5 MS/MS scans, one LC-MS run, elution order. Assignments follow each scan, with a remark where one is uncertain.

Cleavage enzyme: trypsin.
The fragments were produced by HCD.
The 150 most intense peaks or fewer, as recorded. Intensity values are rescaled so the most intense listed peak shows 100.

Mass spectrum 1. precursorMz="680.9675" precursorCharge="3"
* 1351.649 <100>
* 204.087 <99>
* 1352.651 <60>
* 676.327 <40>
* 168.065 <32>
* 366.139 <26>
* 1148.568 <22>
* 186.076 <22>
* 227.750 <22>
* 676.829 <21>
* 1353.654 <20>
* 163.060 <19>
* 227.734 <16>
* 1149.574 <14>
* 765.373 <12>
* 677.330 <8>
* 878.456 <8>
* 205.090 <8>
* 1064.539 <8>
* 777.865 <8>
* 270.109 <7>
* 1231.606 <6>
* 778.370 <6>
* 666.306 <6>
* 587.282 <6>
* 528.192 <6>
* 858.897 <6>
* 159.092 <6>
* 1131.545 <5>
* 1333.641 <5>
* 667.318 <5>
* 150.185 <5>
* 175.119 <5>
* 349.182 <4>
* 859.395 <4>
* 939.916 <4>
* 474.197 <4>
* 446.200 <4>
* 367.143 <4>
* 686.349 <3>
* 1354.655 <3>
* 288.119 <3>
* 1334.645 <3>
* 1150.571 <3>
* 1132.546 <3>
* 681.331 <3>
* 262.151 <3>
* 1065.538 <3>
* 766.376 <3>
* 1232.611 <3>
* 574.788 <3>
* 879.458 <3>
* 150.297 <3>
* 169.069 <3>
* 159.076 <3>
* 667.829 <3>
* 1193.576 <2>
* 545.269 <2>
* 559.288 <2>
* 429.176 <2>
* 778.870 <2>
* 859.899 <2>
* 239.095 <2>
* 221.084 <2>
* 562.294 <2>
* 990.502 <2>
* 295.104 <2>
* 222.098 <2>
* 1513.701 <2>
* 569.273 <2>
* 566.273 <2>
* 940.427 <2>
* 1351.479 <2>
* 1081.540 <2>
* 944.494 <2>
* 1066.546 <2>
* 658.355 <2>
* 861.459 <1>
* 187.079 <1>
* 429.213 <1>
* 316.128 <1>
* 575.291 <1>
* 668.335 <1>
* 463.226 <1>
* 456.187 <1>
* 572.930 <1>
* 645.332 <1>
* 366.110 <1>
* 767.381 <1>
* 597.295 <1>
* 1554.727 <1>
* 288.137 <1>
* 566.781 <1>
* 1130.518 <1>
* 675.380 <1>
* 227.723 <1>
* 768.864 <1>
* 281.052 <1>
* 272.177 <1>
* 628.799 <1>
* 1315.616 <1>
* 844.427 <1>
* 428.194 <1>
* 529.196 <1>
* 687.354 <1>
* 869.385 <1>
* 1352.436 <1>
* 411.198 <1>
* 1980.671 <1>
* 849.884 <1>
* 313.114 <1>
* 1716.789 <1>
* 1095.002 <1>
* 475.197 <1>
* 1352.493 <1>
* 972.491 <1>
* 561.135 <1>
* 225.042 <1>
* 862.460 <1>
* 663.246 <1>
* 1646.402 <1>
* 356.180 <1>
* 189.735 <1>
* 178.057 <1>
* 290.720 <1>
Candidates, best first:
1. GTEWLVN[+892.3172]SSR, probability 90%
Mass error: +0.6 ppm | Matched intensity: 75% | Backbone bonds with an ion: 8 of 9
Fragment annotation: y1 at 175.119; y2 at 262.151; y3 at 349.182; y4 at 463.226; y5 at 562.294; y6 at 675.380; y7 at 861.459; y8 at 990.502; b2 at 159.076; b3 at 288.119; b4 at 474.197; b5 at 587.282; b6 at 686.349; y4-NH3 at 446.200; y5-NH3 at 545.269; y6-NH3 at 658.355; y7-NH3 at 844.427; b3-H2O at 270.109; b4-H2O at 456.187; b5-H2O at 569.273; a5 at 559.288; HexNAc-2H2O at 168.065; HexNAc-H2O at 186.076; HexNAc at 204.087; HexHexNAc at 366.139; Hex2HexNAc at 528.192; Y3+++ at 572.930; Y0++ at 574.788; Y1++ at 676.327; Y2++ at 777.865; Y3++ at 858.897; Y4++ at 939.916; Y0 at 1148.568; Y1 at 1351.649; Y2 at 1554.727; Y3 at 1716.789; int. EW-CO at 288.137; int. EW at 316.128; int. EWL at 429.213; imm. W at 159.092; HexNAc-2H2O iso1 at 169.069; HexNAc-H2O iso1 at 187.079; HexNAc iso1 at 205.090; HexHexNAc iso1 at 367.143; b4 iso1 at 475.197; Hex2HexNAc iso1 at 529.196; Y0++ iso1 at 575.291; Y1++ iso1 at 676.829; Y1++ iso2 at 677.330; b6 iso1 at 687.354; Y2++ iso1 at 778.370; Y2++ iso2 at 778.870; Y3++ iso1 at 859.395; Y3++ iso2 at 859.899; y7 iso1 at 862.460; Y0 iso1 at 1149.574; Y0 iso2 at 1150.571; Y1 iso1 at 1352.651; Y1 iso2 at 1353.654; Y1 iso3 at 1354.655

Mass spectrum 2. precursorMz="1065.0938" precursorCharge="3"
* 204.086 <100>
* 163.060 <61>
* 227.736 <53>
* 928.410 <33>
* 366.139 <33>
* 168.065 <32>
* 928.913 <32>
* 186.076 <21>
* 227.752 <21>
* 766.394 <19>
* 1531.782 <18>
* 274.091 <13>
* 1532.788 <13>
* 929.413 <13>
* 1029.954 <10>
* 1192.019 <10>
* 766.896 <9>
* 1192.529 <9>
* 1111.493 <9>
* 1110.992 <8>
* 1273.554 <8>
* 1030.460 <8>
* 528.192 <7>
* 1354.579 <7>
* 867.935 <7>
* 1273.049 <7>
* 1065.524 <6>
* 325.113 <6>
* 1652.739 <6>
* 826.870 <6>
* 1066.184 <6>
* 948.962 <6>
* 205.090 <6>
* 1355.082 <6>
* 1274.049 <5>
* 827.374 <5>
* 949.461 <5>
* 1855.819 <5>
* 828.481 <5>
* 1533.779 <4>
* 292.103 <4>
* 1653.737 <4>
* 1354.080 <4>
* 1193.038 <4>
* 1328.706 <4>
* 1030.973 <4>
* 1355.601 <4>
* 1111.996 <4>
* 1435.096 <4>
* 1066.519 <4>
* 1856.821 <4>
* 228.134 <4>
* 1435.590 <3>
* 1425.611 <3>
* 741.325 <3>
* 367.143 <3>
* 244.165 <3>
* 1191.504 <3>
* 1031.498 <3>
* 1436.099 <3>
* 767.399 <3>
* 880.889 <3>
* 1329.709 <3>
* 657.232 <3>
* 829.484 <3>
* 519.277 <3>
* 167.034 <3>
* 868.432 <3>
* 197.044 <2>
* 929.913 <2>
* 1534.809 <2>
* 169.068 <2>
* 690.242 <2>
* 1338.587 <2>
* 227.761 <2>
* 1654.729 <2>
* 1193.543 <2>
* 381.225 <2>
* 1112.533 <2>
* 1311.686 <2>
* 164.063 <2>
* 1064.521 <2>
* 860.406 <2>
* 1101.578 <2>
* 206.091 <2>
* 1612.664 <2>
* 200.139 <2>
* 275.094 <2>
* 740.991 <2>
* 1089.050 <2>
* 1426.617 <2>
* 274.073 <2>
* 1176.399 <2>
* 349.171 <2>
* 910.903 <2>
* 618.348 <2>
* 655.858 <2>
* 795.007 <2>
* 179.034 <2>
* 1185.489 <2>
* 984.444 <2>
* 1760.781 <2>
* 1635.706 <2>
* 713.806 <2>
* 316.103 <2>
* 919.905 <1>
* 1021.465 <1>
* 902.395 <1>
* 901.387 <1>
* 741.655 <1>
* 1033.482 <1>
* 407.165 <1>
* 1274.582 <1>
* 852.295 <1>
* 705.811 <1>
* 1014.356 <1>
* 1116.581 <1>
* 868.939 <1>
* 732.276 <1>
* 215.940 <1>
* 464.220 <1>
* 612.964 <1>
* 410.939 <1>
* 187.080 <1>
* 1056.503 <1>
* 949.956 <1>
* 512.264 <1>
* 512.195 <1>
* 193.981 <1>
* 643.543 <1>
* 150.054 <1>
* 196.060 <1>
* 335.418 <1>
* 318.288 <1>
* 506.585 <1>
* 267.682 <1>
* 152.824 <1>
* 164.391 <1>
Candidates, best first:
1. NLSFSEDGYQMHPK carrying about 1541 Da of N-glycan of unsettled composition, probability 90%
Fragment annotation: y2 at 244.165; y3 at 381.225; y4 at 512.264; y7 at 860.406; y10 at 1191.504; y11 at 1338.587; y12 at 1425.611; b2 at 228.134; a2 at 200.139; HexNAc-2H2O at 168.065; HexNAc-H2O at 186.076; HexNAc at 204.086; HexHexNAc at 366.139; Hex2HexNAc at 528.192; Y3+++ at 740.991; Y4+++ at 795.007; Y0++ at 826.870; Y1++ at 928.410; Y2++ at 1029.954; Y0 at 1652.739; Y1 at 1855.819; HexNAc-2H2O iso1 at 169.068; HexNAc-H2O iso1 at 187.080; HexNAc iso1 at 205.090; HexNAc iso2 at 206.091; HexHexNAc iso1 at 367.143; Y3+++ iso1 at 741.325; Y3+++ iso2 at 741.655; Y0++ iso1 at 827.374; Y1++ iso1 at 928.913; Y1++ iso2 at 929.413; Y1++ iso3 at 929.913; Y2++ iso1 at 1030.460; y12 iso1 at 1426.617; Y0 iso1 at 1653.737; Y0 iso2 at 1654.729; Y1 iso1 at 1856.821

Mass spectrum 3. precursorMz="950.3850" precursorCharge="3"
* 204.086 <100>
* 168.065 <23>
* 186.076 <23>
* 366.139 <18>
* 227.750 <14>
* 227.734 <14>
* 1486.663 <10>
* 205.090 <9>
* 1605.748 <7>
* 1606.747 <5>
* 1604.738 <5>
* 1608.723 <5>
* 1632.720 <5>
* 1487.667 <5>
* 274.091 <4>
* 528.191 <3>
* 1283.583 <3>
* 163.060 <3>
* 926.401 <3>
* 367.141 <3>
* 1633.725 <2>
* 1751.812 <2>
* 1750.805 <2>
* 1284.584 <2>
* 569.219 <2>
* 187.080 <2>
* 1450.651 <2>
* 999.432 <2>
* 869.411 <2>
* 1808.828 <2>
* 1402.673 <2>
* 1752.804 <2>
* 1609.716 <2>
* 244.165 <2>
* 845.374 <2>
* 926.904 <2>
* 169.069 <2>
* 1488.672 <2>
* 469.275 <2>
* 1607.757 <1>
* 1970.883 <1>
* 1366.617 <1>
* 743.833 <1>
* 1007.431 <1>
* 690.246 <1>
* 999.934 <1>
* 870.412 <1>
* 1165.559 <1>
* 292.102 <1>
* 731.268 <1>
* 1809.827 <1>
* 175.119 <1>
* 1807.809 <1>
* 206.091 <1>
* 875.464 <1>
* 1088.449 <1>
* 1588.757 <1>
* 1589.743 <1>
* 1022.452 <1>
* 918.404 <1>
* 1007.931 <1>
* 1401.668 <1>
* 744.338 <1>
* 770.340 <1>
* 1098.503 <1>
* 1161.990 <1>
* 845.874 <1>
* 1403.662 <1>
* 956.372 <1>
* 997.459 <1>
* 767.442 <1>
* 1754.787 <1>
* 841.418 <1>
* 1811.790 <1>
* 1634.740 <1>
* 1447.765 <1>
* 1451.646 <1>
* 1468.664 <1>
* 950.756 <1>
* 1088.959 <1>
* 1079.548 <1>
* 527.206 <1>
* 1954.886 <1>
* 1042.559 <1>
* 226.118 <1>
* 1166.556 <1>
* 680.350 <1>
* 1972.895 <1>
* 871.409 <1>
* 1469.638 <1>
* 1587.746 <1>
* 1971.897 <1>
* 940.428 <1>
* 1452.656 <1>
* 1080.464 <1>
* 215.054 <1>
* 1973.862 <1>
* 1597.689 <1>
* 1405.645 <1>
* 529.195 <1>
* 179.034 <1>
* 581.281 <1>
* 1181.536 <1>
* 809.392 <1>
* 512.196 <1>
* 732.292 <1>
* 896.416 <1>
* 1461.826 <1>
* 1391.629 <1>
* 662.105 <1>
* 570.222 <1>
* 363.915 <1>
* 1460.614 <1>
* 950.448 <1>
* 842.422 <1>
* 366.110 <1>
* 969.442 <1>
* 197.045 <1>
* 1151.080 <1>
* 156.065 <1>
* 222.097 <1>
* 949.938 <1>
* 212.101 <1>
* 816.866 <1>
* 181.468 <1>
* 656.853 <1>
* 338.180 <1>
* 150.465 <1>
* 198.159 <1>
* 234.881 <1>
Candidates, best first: no reliable match

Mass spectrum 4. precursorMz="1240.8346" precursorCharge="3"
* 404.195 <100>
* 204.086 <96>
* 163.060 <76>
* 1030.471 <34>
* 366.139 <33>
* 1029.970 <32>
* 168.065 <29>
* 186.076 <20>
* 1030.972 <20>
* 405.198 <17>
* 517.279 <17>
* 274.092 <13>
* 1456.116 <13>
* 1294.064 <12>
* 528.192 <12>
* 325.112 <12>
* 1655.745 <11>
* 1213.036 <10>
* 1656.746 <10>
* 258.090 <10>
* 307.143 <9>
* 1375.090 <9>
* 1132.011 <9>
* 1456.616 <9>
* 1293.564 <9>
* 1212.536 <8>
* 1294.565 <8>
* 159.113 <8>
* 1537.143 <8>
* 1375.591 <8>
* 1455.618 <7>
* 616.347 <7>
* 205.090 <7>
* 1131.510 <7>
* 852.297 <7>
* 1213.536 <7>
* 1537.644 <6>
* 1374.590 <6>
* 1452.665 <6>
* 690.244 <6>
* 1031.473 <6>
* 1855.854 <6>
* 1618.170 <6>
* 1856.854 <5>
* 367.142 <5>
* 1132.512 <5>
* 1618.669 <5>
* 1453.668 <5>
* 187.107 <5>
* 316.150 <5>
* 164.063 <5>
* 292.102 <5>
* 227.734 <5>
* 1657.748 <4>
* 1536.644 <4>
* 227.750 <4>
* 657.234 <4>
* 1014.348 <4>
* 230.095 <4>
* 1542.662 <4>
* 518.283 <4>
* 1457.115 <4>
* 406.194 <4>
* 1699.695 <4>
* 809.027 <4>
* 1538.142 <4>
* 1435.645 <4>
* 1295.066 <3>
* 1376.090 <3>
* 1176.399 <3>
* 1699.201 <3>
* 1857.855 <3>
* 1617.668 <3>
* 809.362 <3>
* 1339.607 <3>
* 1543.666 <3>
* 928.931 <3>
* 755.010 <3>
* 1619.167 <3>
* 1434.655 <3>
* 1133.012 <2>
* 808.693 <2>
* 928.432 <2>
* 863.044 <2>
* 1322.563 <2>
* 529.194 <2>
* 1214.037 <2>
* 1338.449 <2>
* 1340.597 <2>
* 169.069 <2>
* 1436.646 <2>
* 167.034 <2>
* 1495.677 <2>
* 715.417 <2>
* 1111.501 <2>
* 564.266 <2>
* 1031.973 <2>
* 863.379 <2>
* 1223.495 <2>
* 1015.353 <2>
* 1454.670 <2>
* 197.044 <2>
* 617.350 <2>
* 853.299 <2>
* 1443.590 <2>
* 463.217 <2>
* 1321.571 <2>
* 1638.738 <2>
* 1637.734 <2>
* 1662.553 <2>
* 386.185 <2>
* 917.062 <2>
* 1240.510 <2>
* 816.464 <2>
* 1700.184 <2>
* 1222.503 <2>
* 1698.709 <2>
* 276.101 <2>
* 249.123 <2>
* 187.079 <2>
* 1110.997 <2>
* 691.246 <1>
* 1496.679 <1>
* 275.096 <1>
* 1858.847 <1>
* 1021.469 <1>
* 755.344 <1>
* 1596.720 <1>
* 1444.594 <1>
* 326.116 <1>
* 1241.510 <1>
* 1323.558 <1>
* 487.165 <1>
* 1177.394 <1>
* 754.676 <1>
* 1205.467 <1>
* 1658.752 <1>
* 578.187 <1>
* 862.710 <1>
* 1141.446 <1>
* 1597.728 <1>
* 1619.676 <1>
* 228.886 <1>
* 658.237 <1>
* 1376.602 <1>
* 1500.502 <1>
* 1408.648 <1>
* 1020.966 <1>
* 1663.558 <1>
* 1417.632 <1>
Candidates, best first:
1. SVEFTSC[+57.0215]NDTVVIPC[+57.0215]K, glycosylated (about 1865 Da of glycan, composition uncertain), probability 90%
Fragment annotation: y2 at 307.143; y3 at 404.195; y4 at 517.279; y5 at 616.347; y6 at 715.417; y7 at 816.464; b2 at 187.107; b3 at 316.150; b4 at 463.217; b5 at 564.266; b10 at 1141.446; b13 at 1452.665; y3-H2O at 386.185; b11-H2O at 1222.503; b11-NH3 at 1223.495; b12-H2O at 1321.571; b12-NH3 at 1322.563; b13-H2O at 1434.655; b13-NH3 at 1435.645; a2 at 159.113; HexNAc-2H2O at 168.065; HexNAc-H2O at 186.076; HexNAc at 204.086; HexHexNAc at 366.139; Hex2HexNAc at 528.192; Y2+++ at 754.676; Y3+++ at 808.693; Y4+++ at 862.710; Y0++ at 928.432; Y1++ at 1029.970; Y2++ at 1131.510; Y3++ at 1212.536; Y4++ at 1293.564; Y5++ at 1374.590; Y0 at 1855.854; int. PC[+57.0215]-CO at 230.095; int. FT at 249.123; int. PC[+57.0215] at 258.090; HexNAc-2H2O iso1 at 169.069; HexNAc-H2O iso1 at 187.079; HexNAc iso1 at 205.090; HexHexNAc iso1 at 367.142; y3 iso1 at 405.198; y4 iso1 at 518.283; Hex2HexNAc iso1 at 529.194; y5 iso1 at 617.350; Y2+++ iso1 at 755.010; Y2+++ iso2 at 755.344; Y3+++ iso1 at 809.027; Y3+++ iso2 at 809.362; Y4+++ iso1 at 863.044; Y4+++ iso2 at 863.379; Y0++ iso1 at 928.931; Y1++ iso1 at 1030.471; Y1++ iso2 at 1030.972; Y1++ iso3 at 1031.473; Y2++ iso1 at 1132.011; Y2++ iso2 at 1132.512; Y2++ iso3 at 1133.012; Y3++ iso1 at 1213.036; Y3++ iso2 at 1213.536; Y3++ iso3 at 1214.037; Y4++ iso1 at 1294.064; Y4++ iso2 at 1294.565; Y4++ iso3 at 1295.066; b12-NH3 iso1 at 1323.558; Y5++ iso1 at 1375.090; Y5++ iso2 at 1375.591; Y5++ iso3 at 1376.090; b13-NH3 iso1 at 1436.646; b13 iso1 at 1453.668; b13 iso2 at 1454.670; Y0 iso1 at 1856.854; Y0 iso2 at 1857.855; Y0 iso3 at 1858.847

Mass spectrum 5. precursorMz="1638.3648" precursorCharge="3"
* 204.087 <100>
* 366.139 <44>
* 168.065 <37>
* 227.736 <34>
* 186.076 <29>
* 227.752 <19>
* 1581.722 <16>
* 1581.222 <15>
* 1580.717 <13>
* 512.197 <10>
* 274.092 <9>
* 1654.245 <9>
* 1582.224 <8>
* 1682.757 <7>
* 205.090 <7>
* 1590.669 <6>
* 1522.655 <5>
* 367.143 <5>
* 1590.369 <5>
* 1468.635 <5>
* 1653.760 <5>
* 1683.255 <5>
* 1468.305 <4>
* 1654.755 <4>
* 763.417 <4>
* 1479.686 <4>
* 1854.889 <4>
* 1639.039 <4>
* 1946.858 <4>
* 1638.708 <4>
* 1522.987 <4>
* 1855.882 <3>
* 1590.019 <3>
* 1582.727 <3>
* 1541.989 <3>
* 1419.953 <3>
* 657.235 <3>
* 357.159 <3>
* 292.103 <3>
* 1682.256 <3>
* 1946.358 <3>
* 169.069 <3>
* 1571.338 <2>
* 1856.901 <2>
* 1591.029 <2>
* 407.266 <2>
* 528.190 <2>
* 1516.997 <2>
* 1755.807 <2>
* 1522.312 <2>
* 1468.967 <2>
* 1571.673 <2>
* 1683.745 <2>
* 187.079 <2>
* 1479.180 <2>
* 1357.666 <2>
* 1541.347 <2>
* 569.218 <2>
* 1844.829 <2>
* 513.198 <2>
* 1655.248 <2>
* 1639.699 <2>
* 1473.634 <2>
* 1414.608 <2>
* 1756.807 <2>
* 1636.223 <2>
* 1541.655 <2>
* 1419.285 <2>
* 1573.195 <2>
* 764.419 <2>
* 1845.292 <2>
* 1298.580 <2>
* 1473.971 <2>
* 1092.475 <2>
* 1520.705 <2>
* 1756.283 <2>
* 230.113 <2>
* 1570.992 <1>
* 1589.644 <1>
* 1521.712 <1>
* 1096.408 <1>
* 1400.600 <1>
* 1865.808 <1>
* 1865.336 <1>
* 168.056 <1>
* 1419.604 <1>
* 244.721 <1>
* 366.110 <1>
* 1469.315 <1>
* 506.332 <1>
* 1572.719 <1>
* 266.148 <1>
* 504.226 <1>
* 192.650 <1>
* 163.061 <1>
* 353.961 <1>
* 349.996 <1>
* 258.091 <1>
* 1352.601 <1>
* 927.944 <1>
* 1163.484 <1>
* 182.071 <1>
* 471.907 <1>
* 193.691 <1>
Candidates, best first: no confident match